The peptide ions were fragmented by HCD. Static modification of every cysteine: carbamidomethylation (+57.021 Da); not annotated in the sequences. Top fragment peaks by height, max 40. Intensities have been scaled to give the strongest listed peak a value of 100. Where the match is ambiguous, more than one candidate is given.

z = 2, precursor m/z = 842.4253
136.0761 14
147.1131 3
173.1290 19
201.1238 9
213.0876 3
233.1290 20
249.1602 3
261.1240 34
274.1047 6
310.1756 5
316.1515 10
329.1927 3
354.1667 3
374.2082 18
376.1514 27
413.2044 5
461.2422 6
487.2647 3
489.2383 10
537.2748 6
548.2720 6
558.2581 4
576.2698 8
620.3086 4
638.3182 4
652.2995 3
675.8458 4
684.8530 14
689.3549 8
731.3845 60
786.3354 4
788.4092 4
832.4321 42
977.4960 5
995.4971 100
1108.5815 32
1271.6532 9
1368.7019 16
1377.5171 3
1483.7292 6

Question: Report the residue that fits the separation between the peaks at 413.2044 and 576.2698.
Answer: That is a gap of 163.0654, so it matches tyrosine (Y) (residue mass 163.0633).

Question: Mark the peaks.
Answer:
y3 329.19
y5 487.26
y7 731.38
y8 832.43
y9 995.50
y10 1108.58
y11 1271.65
y12 1368.70
y12²⁺ 684.85
y13 1483.73
b2 201.12
b3 316.15
b4 413.20
b5 576.27
b6 689.35
y9-H2O 977.50
y12-H2O²⁺ 675.85
b5-H2O 558.26
a2 173.13
a5 548.27
int DP 213.09
int PY-CO 233.13
int PY 261.12
int PYI 374.21
int DPY 376.15
int IDPY 489.24
int PYIY 537.27
int PYIYT 638.32
imm. Y 136.08

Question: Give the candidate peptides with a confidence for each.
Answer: SIDPYIYTPFGTGPR, confident, 99%